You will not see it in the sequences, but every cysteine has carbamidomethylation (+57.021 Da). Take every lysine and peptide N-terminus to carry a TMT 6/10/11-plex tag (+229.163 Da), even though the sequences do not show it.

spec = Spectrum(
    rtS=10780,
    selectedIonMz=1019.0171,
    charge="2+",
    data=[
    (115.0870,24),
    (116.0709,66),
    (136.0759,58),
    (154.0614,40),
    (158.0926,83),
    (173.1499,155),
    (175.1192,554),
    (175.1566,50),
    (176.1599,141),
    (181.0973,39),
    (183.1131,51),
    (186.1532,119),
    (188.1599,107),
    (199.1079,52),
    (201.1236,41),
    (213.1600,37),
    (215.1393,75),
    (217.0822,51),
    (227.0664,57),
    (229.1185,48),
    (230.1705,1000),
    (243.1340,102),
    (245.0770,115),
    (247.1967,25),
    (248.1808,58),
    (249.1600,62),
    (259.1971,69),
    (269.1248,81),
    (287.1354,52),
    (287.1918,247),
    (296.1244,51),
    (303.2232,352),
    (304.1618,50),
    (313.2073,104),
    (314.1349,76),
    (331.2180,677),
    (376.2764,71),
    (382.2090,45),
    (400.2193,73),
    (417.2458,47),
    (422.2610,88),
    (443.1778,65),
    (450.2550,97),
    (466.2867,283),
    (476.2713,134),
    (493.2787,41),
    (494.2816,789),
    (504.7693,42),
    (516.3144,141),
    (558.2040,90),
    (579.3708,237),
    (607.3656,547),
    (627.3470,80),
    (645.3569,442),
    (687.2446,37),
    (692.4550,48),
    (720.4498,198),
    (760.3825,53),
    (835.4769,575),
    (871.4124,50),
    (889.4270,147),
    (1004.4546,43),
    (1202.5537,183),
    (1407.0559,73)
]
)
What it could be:
  TYLLDPTDEDEVLER (confidence 0.99)
Chemical formula: C86[13C]4H142N19[15N]O33
Precursor mass error: +2.1 ppm
Matched intensity: 81%
Bonds covered: 13 of 14
Observed mass: 2036.020 Da
Identified fragments:
230.1705: intact tag
494.2816: b2+
331.2180: b1+
835.4769: b5+
175.1192: y1+
607.3656: b3+
645.3569: y5+
303.2232: a1+
466.2867: a2+
579.3708: a3+
720.4498: b4+
1202.5537: y10+
889.4270: y7+
516.3144: y4+
476.2713: b2-H2O+
245.0770: internal DE
243.1340: internal LE
558.2040: internal PTDED
158.0926: y1-NH3+
627.3470: y5-H2O+
314.1349: internal DPT
215.1393: internal LE-CO
400.2193: y3-NH3+
443.1778: internal PTDE
136.0759: imm(Y)
227.0664: internal DE-H2O
760.3825: y6+
287.1354: y2-NH3+
199.1079: internal PT
296.1244: internal DPT-H2O
217.0822: internal TD
871.4124: y7-H2O+
304.1618: y2+
692.4550: a4+
229.1185: internal LD
417.2458: y3+
1004.4546: y8+
201.1236: internal LD-CO
181.0973: internal PT-H2O
213.1600: internal VL
687.2446: internal PTDEDE

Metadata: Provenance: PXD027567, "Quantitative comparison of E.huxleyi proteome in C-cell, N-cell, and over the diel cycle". The material is from Emiliania huxleyi. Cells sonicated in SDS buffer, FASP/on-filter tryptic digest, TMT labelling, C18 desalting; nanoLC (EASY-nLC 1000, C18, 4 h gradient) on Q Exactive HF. The proteins underwent trypsin digestion. Fragmentation: HCD; instrument: Q Exactive HF.